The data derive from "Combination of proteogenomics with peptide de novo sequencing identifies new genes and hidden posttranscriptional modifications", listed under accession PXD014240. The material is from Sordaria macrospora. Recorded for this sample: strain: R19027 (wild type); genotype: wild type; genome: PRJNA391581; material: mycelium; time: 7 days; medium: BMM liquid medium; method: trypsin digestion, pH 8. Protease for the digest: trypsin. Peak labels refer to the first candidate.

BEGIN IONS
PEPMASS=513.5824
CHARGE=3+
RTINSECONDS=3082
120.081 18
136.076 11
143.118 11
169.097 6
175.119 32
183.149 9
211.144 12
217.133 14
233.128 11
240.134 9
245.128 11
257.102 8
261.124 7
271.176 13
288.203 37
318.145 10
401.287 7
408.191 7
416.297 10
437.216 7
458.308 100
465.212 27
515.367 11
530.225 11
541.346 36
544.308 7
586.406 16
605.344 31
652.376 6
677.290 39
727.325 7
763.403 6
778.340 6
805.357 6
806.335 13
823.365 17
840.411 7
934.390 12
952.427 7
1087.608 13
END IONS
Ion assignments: 175.119 = y(1), 288.203 = y(2), 401.287 = y(3), 458.308 = y(4), 605.344 = y(5), 245.128 = b(2), 408.191 = b(3), 465.212 = b(4), 677.290 = b(6), 806.335 = b(7), 934.390 = b(8), 271.176 = y(2)-NH3, 541.346 = y(5)-CH4SO, 217.133 = a(2), 437.216 = a(4), 778.340 = a(7), 233.128 = internal-PY-CO, 261.124 = internal-PY, 318.145 = internal-PYG, 530.225 = internal-PYGPD, 120.081 = F immonium, 136.076 = Y immonium
Potential peptides:
1. FPYGPDEQM[+15.9949]GIIR [confident]
Modifications: oxidation on M9
Formula: C69H103N17O21S
Monoisotopic mass: 1537.7235 Da
Precursor mass error: +1.2 ppm
Cleavages seen: 10 of 12
Protein's organism: Sordaria macrospora
Residues whose order the peaks leave open: F1-P2, P5-D6